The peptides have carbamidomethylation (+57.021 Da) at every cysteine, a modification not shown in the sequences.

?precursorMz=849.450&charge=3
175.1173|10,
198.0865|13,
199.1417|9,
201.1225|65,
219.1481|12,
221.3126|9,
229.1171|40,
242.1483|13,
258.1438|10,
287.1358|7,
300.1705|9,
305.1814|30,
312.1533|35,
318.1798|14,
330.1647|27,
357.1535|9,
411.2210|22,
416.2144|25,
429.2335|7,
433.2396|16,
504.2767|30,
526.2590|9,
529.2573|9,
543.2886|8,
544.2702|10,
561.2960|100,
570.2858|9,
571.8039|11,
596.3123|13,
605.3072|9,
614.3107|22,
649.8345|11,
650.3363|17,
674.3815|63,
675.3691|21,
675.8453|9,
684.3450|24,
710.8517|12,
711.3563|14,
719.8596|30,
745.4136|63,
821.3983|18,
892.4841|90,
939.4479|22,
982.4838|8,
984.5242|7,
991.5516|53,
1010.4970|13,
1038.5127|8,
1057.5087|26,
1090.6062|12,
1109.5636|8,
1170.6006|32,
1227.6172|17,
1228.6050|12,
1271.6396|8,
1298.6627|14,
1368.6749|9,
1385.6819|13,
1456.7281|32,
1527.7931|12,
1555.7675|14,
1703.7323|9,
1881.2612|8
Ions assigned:
305.1814	y3
433.2396	y4
504.2767	y5
561.2960	y6
674.3815	y7
745.4136	y8
892.4841	y9
991.5516	y10
1090.6062	y11
229.1171	b2
330.1647	b3
429.2335	b4
1057.5087	b9
529.2573	b9^2
1170.6006	b10
1227.6172	b11
614.3107	b11^2
1298.6627	b12
649.8345	b12^2
1385.6819	b13
1456.7281	b14
416.2144	y4-NH3
543.2886	y6-H2O
312.1533	b3-H2O
411.2210	b4-H2O
605.3072	b11-H2O^2
1368.6749	b13-NH3
684.3450	b13-H2O^2
719.8596	b14-H2O^2
984.5242	b19-H2O^2
201.1225	a2
199.1417	int(VV)
242.1483	int(LGA)
258.1438	int(SAV)
287.1358	int(QGT)
318.1798	int(VFA)
First choice: DLTVDEVRELGASAVVFAIGAQGTK (confident)
PTMs: none
Chemical formula: C111H184N30O38
Explained intensity: 75%
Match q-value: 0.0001
Protein match: Putative Ferredoxin-NADP(+) reductase (NITMOv2_2087, A0A0K2GCC5)
Position in protein: 86-110
Organism: Nitrospira moscoviensis

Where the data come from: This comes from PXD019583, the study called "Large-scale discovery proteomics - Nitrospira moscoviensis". organism=Nitrospira moscoviensis. Digestion was done with trypsin. Instrument for these spectra: Q Exactive.